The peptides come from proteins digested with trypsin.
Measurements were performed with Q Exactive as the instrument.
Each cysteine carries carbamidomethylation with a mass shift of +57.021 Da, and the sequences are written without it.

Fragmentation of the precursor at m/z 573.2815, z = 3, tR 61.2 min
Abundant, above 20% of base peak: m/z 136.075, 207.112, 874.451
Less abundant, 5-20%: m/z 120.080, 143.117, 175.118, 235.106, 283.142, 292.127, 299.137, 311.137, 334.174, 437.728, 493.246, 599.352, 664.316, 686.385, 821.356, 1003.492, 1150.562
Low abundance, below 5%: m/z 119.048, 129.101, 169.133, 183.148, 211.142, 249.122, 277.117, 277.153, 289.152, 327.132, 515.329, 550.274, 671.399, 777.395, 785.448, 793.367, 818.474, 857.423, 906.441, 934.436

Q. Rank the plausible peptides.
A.
- AYGLYFEPLNCSKR [0.99]

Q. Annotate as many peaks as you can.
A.
175.118,y1
550.274,y4
664.316,y5
777.395,y6
874.451,y7
437.728,y7++
1003.492,y8
1150.562,y9
235.106,b2
292.127,b3
857.423,y7-NH3
493.246,y8-H2O++
207.112,a2
183.148,internal PL-CO
211.142,internal PL
249.122,internal FE-CO
277.117,internal FE
277.153,internal LY
283.142,internal YF-CO
311.137,internal YF
334.174,internal YGL
120.080,Imm-F
136.075,Imm-Y

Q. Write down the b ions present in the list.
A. b2 and b3.

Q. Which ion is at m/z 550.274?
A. That peak, m/z 550.274, is y4: the last 4 residues (CSKR), charge 1+.

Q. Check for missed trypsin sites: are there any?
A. The enzyme failed to cut after K13, giving a count of 1.